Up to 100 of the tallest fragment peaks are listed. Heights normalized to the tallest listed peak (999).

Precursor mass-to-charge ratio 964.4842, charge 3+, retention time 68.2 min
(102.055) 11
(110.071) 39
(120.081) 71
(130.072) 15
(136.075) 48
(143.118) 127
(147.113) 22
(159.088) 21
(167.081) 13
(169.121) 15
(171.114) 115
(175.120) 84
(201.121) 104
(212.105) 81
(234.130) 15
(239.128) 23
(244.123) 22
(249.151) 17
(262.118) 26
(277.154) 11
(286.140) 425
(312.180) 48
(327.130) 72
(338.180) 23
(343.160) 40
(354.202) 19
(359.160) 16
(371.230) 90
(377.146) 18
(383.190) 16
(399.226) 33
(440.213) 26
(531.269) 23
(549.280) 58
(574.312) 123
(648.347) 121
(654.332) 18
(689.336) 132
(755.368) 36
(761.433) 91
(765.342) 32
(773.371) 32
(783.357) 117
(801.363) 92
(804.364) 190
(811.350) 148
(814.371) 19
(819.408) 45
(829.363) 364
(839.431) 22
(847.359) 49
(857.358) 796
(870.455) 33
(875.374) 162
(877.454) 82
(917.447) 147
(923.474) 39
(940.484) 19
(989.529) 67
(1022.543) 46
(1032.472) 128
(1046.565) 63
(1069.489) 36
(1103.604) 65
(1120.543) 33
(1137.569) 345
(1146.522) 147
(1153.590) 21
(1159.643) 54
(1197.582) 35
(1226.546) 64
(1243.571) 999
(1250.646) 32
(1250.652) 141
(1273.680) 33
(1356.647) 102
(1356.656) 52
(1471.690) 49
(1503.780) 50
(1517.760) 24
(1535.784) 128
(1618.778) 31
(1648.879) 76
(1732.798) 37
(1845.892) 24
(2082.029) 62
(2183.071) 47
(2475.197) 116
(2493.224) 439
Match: GLDIPNVTHVINFDLPNDIDDYVHR 99%
Precursor mass error: +2.0 ppm
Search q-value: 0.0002
Precursor neutral mass: 2890.431 Da
Assignments: y10 1243.571; y21 2493.224; b3 286.140; y6 804.364; y9 1146.522; y7 917.447; y5 689.336; y8 1032.472; b14 1535.784; a2 143.118; y4 574.312; int(PNVTHV) 648.347; y21-H2O 2475.197; b2 171.114; y13-NH3 2+ 801.363; a4 371.230; y1 175.120; int(PN) 212.105; b15 1648.879; int(PND) 327.130; F immonium 120.081; y10-NH3 1226.546; b10 1046.565; y17 2082.029; int(PNVTH) 549.280; b11 1159.643; y11 1356.656; y12 1471.690; Y immonium 136.075; y2 312.180; y18 2183.071; int(NDI) 343.160; H immonium 110.071; y14 1732.798; b4 399.226; b12 1273.680; y13 1618.778; int(NF) 262.118; int(DIPN) 440.213; b14-H2O 1517.760; y15 1845.892; int(NFD) 377.146

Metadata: Digestion was done with trypsin.